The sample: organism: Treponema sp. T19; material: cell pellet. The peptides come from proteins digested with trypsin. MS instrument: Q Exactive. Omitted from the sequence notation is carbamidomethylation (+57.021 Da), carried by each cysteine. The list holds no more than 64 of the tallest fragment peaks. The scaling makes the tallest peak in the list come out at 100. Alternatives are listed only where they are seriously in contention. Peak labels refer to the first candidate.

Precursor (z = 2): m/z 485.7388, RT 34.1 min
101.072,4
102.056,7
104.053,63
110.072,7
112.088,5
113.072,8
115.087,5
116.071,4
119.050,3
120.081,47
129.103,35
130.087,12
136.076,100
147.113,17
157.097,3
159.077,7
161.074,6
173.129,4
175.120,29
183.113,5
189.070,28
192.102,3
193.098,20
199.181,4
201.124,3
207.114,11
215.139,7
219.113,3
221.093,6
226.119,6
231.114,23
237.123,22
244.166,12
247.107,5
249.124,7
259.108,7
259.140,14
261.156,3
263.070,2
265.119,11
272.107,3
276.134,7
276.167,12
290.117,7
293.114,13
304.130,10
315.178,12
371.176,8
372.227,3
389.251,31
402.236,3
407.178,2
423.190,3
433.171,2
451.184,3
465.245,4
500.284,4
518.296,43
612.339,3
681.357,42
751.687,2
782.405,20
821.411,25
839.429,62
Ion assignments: imm(E) = 102.056, imm(M) = 104.053, imm(R-NH3) = 112.088, imm(Y) = 136.076, int GT = 159.077, a(2) = 161.074, y(1) = 175.120, b(2) = 189.070, int LT = 215.139, int TY-CO = 237.123, int TY-H2O = 247.107, y(2)-NH3 = 259.140, int TY = 265.119, b(3)-H2O = 272.107, y(2) = 276.167, b(3) = 290.117, int YE = 293.114, y(3)-NH3 = 372.227, y(3) = 389.251, int GTYE = 451.184, y(4)-H2O = 500.284, y(4) = 518.296, y(5) = 681.357, y(6) = 782.405, y(7)-H2O = 821.411, y(7) = 839.429
ID: MGTYELTR
Confidence: firm, 99%
Mods: none; Elemental formula: C41H67N11O14S; Precursor error: +4.2 ppm; Intensity explained: 64%; Bond coverage: 7 of 7; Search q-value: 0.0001; Observed mass: 969.463 Da